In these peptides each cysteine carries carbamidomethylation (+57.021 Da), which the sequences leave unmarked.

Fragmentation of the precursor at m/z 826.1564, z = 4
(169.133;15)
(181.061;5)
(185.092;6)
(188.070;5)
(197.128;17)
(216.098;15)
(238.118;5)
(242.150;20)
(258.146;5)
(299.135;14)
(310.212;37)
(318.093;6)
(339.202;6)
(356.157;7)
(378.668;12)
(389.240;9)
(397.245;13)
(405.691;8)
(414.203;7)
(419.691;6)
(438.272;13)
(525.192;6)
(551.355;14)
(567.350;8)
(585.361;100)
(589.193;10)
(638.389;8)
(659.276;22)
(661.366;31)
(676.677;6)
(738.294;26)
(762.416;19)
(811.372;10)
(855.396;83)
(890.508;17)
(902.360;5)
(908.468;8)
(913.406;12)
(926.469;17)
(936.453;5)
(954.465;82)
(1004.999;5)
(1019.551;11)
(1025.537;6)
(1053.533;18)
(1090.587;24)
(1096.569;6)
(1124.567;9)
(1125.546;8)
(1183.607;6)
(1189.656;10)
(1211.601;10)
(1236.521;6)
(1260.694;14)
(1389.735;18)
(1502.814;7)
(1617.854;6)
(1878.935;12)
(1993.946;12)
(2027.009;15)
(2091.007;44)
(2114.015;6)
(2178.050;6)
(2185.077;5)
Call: DRESNGPVVVASPDGGM(+15.99)DIEAVAEKTPERIF - very strong, 99%
Modifications: oxidation on M17
Chemical formula: C140H225N39O51S
Monoisotopic mass: 3300.5932 Da
Bonds covered: 19 of 30
From protein: Succinate--CoA ligase [GDP-forming] subunit beta, mitochondrial (sucg-1, P53589)
Protein positions: 143-173
Organism: Caenorhabditis elegans
Observed mass: 3300.596 Da
Peak labels: {"y(5)": 661.366, "y(6)": 762.416, "y(7)": 890.508, "y(8)": 1019.551, "y(9)": 1090.587, "y(10)": 1189.656, "y(11)": 1260.694, "y(12)": 1389.735, "y(13)": 1502.814, "y(14)": 1617.854, "y(17)": 1878.935, "y(18)": 1993.946, "y(19)": 2091.007, "y(20)": 2178.050, "b(6)": 659.276, "b(7)²⁺": 378.668, "b(8)": 855.396, "b(9)": 954.465, "b(10)": 1053.533, "b(11)": 1124.567, "b(12)": 1211.601, "y(19)-CH4SO": 2027.009, "y(21)-CH4SO": 2185.077, "b(8)-NH3²⁺": 419.691, "b(9)-H2O": 936.453, "a(9)": 926.469, "a(10)": 1025.537, "a(11)": 1096.569, "a(12)": 1183.607, "internal-PV-CO": 169.133, "internal-SP": 185.092, "internal-PV": 197.128, "internal-AVA": 242.150, "internal-EK": 258.146, "internal-SNGP": 356.157, "internal-PDGGM(+15.99)D": 589.193}

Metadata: Sample organism: Caenorhabditis elegans. Recorded for this sample: strain: syp-4::ha(ie29); gfp::cosa-1(meIs8); genotype: HA-tagged SYP-4, GFP-tagged COSA-1; material: meiotic nuclei from germline; time: young adult (48 hours after L1); medium: peptone-enriched nematode growth medium with E. coli OP50; treatment: bait: anti-HA antibody (SYP-4::HA); extract: anti-HA immunoprecipitation, in-gel digestion. Digestion enzyme: chymotrypsin.